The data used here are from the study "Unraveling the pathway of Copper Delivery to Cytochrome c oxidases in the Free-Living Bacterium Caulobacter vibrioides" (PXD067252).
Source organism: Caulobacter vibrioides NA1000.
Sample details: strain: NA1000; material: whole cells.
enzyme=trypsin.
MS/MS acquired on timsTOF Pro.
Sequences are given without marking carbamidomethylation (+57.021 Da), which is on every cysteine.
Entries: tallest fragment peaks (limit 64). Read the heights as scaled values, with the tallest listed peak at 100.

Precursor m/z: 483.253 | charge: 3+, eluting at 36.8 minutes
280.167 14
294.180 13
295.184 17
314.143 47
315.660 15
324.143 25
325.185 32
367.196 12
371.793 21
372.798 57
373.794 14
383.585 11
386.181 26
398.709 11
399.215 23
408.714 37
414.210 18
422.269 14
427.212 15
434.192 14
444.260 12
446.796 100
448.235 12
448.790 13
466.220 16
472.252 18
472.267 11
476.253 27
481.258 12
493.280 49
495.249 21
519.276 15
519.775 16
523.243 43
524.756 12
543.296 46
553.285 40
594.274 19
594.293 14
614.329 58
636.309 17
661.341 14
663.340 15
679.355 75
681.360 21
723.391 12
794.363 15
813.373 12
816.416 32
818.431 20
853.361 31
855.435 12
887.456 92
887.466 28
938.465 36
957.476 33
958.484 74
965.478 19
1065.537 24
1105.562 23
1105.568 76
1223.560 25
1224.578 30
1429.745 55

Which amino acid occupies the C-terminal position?
Lysine (K)

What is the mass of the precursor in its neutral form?
1446.737 Da, found by subtracting 1.00728 from the m/z and multiplying the difference by 3.

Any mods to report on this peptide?
None.

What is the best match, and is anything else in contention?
{"QTIFAAHWQAFK": "99%"}

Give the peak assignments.
y7 (887.46); y5 (679.36); y8 (958.48); b6-H2O (614.33); y4 (493.28); b5-H2O (543.30); int(AHWQ) (523.24); y9++ (553.29); y6++ (408.71); b8-NH3 (938.47); b3-H2O (325.19); y6 (816.42); y4-NH3 (476.25); int(WQA) (386.18); b9-H2O (1065.54); y9 (1105.56); b4-H2O (472.25); int(AAHW) (466.22); int(FAAH) (427.21); y2 (294.18)

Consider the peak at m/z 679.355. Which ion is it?
The ion at m/z 679.355 is y5, corresponding to the last 5 residues (WQAFK), charge 1+.

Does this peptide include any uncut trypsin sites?
Count: 0.

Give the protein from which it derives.
O-antigen polymerase (CCNA_00164, A0A0H3C5B6), residues 318 to 329.

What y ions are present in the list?
y2, y4, y5, y6, y7, y8 and y9.